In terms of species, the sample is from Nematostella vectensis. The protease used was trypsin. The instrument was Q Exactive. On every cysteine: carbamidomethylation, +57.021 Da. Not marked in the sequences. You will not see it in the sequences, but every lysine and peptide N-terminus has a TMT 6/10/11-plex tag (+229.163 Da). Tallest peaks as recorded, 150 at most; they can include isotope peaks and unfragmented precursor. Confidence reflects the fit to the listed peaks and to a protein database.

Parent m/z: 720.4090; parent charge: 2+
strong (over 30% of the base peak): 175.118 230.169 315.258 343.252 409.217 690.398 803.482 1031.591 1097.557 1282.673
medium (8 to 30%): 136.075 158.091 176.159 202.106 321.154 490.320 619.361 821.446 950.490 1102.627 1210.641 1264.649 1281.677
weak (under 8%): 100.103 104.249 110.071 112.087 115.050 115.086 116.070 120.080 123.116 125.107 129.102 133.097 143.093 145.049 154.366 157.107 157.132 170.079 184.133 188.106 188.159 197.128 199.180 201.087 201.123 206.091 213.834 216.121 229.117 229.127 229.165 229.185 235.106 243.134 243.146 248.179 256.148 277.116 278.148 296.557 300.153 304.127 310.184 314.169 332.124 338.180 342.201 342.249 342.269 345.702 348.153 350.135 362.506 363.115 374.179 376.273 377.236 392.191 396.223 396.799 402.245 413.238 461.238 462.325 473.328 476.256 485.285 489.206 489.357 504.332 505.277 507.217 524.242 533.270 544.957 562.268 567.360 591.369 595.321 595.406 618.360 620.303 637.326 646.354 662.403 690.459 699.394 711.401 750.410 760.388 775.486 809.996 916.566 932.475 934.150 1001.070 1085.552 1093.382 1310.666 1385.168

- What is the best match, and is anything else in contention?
  IFEAILDAYR (99%)

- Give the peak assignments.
  175.118 = y1 +R, 338.180 = y2 +Y, 409.217 = y3 +A, 524.242 = y4 +D, 637.326 = y5 +L, 750.410 = y6 +I, 821.446 = y7 +A, 950.490 = y8 +E, 1097.557 = y9 +F, 343.252 = b1 +I, 490.320 = b2 +F, 619.361 = b3 +E, 690.398 = b4 +A, 803.482 = b5 +I, 916.566 = b6 +L, 1031.591 = b7 +D, 1102.627 = b8 +A, 157.107 = y1-18, 158.091 = y1-17, 321.154 = y2-17, 392.191 = y3-17, 507.217 = y4-17, 620.303 = y5-17, 932.475 = y8-18, 315.258 = a1, 462.325 = a2, 591.369 = a3, 662.403 = a4, 775.486 = a5, 711.401 = prec-18^2, 201.087 = internal EA, 201.123 = internal LD-28, 229.117 = internal LD, 235.106 = internal AY, 277.116 = internal FE, 300.153 = internal LDA, 314.169 = internal EAI, 342.201 = internal ILD, 348.153 = internal FEA, 350.135 = internal DAY, 413.238 = internal AILD, 461.238 = internal FEAI, 112.087 = immonium R-17, 120.080 = immonium F, 136.075 = immonium Y, 230.169 = cleaved tag

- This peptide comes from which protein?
  non-specific serine/threonine protein kinase (NEMVEDRAFT_v1g237501, A7STD0), residues 186 to 195.